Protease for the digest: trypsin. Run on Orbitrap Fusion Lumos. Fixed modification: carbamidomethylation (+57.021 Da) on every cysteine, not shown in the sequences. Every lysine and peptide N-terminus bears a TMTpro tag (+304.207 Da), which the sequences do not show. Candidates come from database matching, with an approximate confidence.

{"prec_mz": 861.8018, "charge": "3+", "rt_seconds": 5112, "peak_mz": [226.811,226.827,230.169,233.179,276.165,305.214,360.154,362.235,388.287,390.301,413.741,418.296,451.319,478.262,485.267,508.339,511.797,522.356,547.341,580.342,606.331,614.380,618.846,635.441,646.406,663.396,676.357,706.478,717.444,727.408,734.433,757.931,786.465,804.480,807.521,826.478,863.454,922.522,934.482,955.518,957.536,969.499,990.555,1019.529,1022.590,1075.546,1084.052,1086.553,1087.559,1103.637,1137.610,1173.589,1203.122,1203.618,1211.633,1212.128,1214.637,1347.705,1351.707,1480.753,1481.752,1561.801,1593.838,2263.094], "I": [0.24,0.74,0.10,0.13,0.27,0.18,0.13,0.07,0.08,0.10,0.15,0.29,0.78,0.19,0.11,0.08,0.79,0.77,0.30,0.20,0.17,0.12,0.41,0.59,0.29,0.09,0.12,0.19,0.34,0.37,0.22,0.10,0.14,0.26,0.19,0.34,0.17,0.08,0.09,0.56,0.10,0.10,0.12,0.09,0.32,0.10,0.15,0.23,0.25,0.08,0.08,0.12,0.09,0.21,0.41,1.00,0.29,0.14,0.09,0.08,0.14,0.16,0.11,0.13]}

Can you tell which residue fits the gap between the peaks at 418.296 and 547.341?
The residue matching the gap of 129.045 is glutamate (E), residue mass 129.043.

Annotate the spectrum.
276.165,y2
1022.590,y6
511.797,y6++
1137.610,y7
618.846,y8++
1351.707,y9
676.357,y9++
1480.753,y10
1593.838,y11
969.499,y14++
418.296,b1
547.341,b2
646.406,b3
717.444,b4
804.480,b5
990.555,b6
1103.637,b7
1347.705,b9
1561.801,b11
786.465,b5-H2O
390.301,a1
305.214,cleaved tag
1481.752,y10 13C

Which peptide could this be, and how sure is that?
LEVASWLEDVDGKQETR, 99%
Apparently also in the isolation window: GFAFVEMSTDDEAATAIAK (3+), giving y1 451.319, y2 522.356, b3 580.342, y3 635.441, y4 706.478, b4 727.408, y5 807.521, b5 826.478, b6 955.518, b7 1086.553, b8 1173.589